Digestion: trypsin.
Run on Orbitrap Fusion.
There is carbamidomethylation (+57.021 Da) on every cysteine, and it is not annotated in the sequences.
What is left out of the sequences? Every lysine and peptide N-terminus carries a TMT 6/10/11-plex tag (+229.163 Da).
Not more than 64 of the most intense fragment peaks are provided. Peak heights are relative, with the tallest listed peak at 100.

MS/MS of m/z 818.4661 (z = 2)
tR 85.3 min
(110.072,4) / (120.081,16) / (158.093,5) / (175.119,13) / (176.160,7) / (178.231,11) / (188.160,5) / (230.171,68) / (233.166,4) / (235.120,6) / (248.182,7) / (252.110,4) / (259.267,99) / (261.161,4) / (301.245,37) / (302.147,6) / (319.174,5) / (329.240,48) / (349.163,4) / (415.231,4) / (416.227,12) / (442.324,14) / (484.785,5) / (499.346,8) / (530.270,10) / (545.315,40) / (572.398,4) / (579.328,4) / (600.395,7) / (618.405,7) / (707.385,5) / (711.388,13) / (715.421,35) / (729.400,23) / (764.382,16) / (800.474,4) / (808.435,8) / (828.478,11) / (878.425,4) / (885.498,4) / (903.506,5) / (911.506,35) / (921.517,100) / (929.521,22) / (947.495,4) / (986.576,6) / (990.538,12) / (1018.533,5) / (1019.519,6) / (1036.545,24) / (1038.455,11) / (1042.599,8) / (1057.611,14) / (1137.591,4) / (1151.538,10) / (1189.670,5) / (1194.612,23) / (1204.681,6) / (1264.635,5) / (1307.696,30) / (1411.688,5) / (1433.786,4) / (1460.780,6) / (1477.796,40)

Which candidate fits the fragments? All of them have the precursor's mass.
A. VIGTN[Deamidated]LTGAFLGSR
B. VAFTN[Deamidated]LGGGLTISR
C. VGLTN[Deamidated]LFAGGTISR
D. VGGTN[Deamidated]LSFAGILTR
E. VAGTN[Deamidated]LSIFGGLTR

A, that is, VIGTN[Deamidated]LTGAFLGSR.

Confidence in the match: 99%
Annotation: imm(F) 120.081 | y1-NH3 158.093 | y1 175.119 | whole tag 230.171 | int. FL-CO 233.166 | int. FL 261.161 | a1 301.245 | y3-NH3 302.147 | y3 319.174 | b1 329.240 | y4-NH3 415.231 | b2 442.324 | b3 499.346 | a4 572.398 | y5 579.328 | b4 600.395 | y7 707.385 | b5 715.421 | y8 808.435 | y9-H2O 903.506 | y9 921.517 | b8 986.576 | y10-H2O 1018.533 | y10-NH3 1019.519 | y10 1036.545 | b9 1057.611 | y11 1137.591 | y12 1194.612 | b10 1204.681 | y13 1307.696